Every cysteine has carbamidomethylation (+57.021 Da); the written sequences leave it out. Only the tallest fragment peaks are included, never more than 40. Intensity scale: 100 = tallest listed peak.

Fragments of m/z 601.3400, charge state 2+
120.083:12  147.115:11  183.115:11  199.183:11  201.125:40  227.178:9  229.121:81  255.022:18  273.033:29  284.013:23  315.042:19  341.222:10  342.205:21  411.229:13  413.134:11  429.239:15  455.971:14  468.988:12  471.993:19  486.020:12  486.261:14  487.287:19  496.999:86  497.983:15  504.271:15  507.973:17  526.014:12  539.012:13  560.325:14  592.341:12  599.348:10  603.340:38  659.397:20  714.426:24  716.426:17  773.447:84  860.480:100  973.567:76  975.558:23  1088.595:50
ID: IDLSGIVEEVK (99%)
Molecular formula: C53H92N12O19
Monoisotopic mass: 1200.6602 Da
Error: +4.4 ppm
Intensity explained: 59%
Precursor neutral mass: 1200.665 Da
Order taken from the database: E8-V10
Peak annotations: 147.115 is y1 | 201.125 is a2 | 229.121 is b2 | 342.205 is b3 | 411.229 is b4-H2O | 429.239 is b4 | 486.261 is b5 | 487.287 is y9²⁺ | 504.271 is y4 | 592.341 is prec-H2O²⁺ | 599.348 is b6 | 603.340 is y5 | 716.426 is y6 | 773.447 is y7 | 860.480 is y8 | 973.567 is y9 | 1088.595 is y10

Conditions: Source species: Homo sapiens. Precursor fragmentation: HCD.